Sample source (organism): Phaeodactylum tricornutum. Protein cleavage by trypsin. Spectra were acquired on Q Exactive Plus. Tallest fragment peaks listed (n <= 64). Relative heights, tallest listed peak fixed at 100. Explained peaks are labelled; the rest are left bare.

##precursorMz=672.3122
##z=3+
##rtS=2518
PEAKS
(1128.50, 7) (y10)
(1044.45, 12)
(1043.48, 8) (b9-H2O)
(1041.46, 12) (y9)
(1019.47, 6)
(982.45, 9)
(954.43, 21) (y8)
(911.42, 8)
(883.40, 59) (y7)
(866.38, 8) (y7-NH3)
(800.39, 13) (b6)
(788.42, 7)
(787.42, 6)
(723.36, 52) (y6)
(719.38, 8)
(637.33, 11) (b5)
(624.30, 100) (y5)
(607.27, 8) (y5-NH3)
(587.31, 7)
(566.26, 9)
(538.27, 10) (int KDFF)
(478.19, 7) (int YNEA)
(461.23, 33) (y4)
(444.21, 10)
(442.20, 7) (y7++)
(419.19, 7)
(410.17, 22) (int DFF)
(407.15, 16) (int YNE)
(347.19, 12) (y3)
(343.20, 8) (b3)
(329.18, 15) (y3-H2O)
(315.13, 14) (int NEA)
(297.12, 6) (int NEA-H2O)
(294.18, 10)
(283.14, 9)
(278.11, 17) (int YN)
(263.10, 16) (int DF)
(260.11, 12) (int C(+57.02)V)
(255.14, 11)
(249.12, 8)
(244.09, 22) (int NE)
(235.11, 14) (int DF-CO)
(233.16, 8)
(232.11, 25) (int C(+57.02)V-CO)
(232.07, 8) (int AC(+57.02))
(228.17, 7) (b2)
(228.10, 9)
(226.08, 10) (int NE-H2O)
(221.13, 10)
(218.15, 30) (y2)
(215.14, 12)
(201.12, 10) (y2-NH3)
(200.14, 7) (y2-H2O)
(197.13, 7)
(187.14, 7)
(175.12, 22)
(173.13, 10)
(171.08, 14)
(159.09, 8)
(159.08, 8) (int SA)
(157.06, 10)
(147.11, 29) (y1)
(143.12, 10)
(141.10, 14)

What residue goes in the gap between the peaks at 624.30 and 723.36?
The two peaks differ by 99.06; this matches valine (V), residue mass 99.07.

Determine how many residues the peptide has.
17 residues in total.

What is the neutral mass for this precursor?
It comes to 2013.915 Da, via (m/z − 1.00728) × 3.

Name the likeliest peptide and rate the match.
- VKDFFYSSSAC(+57.02)VYNEAK	0.99

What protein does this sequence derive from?
NAD-dependent epimerase/dehydratase domain-containing protein (PTTT1_LOCUS29762, A0A8J9TFB8), residues 121 to 137.

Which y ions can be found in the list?
y1, y2, y3, y4, y5, y6, y7, y8, y9 and y10.

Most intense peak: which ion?
At m/z 624.30: y5, corresponding to the last 5 residues (YNEAK), charge 1+.